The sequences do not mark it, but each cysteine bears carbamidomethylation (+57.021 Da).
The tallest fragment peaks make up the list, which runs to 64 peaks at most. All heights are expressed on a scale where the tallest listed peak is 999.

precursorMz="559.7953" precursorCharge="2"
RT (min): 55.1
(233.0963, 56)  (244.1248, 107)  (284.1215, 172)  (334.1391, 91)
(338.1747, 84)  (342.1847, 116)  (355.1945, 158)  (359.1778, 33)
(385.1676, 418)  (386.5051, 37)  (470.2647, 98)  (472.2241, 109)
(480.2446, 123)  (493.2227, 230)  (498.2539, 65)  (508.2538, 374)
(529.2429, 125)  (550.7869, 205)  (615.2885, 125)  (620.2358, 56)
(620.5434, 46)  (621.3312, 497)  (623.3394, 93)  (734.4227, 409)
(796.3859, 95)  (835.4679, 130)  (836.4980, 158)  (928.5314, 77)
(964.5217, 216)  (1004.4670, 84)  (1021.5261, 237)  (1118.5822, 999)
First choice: PGETIIFEGR [secure, 99%]
PTMs: none
Calculated monoisotopic mass: 1117.5768 Da
Intensity explained: 68%
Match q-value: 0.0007
From protein: Inosine-5'-monophosphate dehydrogenase (guaB, A0A1M7C5P0)
Residues: 374-383
Observed mass: 1117.576 Da
Peak annotations:
284.1215,b3
334.1391,internal FEG
385.1676,b4
480.2446,b5-H2O
498.2539,b5
508.2538,y4
550.7869,p-H2O++
621.3312,y5
734.4227,y6
835.4679,y7
964.5217,y8
1021.5261,y9
1118.5822,p

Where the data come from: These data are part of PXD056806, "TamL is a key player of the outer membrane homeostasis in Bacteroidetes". The origin of the sample is Flavobacterium johnsoniae. The study asks what the TamA-like lipoprotein TamL does in the Bacteroidota Flavobacterium johnsoniae, using an IPTG-controlled TamL depletion strain. Cells were grown with IPTG (TamL expressed) or without it (TamL depleted), and outer membrane fractions and outer membrane vesicles were compared by label-free proteomics, with lipidomics and pull-downs as further analyses. The proteins were cleaved with trypsin. Instrument: timsTOF Pro.